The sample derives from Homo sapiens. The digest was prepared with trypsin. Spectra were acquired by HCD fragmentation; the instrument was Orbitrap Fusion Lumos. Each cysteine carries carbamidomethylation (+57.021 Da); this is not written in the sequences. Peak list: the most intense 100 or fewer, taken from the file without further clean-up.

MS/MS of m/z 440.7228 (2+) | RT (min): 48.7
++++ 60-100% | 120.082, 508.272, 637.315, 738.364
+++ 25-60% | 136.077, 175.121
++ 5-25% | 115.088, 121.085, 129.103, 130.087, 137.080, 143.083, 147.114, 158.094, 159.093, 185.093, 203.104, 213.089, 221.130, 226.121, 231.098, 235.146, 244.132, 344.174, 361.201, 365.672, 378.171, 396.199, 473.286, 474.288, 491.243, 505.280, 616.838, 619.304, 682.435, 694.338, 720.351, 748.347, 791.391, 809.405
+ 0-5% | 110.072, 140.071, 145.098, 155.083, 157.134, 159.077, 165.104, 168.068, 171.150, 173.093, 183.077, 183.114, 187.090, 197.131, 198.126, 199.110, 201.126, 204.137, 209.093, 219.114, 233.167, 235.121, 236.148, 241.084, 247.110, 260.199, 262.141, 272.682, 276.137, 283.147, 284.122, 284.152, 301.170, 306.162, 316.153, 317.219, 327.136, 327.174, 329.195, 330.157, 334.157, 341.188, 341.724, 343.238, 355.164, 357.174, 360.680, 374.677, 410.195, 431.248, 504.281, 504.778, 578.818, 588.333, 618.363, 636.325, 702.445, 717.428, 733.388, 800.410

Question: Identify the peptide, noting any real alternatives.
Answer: AATQ(deam)FWR (99%)

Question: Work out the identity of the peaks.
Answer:
a2 115.088
immonium F 120.082
immonium F iso1 121.085
b2 143.083
internal AT-CO 145.098
internal AT-H2O 155.083
y1-NH3 158.094
immonium W 159.093
internal AT 173.093
y1 175.121
internal TQ(deam)-CO 203.104
internal TQ(deam)-H2O 213.089
b3-H2O 226.121
internal TQ(deam) 231.098
b3 244.132
internal FW-CO 306.162
internal FW 334.157
y2-NH3 344.174
b4-H2O 355.164
y5-H2O^2+ 360.680
y2 361.201
internal TQ(deam)F 378.171
y6-H2O^2+ 396.199
y3-NH3 491.243
y3 508.272
y4-H2O 619.304
y4 637.315
y5-H2O 720.351
y5 738.364
y6-H2O 791.391
y6 809.405